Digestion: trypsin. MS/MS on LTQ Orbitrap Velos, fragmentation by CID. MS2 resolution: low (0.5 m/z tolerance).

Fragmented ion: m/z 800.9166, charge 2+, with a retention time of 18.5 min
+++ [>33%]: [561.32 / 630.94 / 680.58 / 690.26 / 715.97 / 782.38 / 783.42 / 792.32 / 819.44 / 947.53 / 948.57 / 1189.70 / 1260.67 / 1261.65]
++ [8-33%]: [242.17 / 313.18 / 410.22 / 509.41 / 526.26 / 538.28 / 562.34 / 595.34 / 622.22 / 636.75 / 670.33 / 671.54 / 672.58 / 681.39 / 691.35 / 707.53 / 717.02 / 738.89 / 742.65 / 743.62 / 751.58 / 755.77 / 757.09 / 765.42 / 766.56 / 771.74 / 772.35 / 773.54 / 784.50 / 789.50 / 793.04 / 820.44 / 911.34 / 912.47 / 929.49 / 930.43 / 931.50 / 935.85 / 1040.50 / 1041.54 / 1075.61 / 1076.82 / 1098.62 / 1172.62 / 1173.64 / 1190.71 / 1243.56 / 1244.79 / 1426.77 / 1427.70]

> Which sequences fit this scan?
VAAVANKQEEGSLER [firm]

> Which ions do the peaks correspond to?
242.17: b3 | 313.18: a4 | 410.22: y7++ | 509.41: b6-NH3 | 526.26: b6 | 538.28: y9++ | 561.32: y5 | 562.34: y5 M+1 | 595.34: y10++ | 630.94: y11++ | 680.58: y12++ | 690.26: y6 | 691.35: y6 M+1 | 715.97: y13++ | 751.58: y14++ | 765.42: b8-NH3 | 782.38: b8 | 792.32: precursor-H2O++ | 819.44: y7 | 820.44: y7 M+1 | 929.49: y8-H2O | 930.43: y8-NH3 | 931.50: y8-NH3 M+1 | 947.53: y8 | 948.57: y8 M+1 | 1040.50: b10 | 1041.54: b10 M+1 | 1075.61: y9 | 1172.62: y10-NH3 | 1189.70: y10 | 1190.71: y10 M+1 | 1260.67: y11 | 1261.65: y11 M+1 | 1426.77: b14

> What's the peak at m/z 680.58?
The ion y12++ accounts for m/z 680.58: the last 12 residues (VANKQEEGSLER), charge 2+.

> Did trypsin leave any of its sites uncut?
The missed-cleavage count is 1, with no cut after K7.

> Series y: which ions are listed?
y5, y6, y7, y8, y9, y10, y11, y12, y13 and y14.

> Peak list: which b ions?
b3, b6, b8, b10 and b14.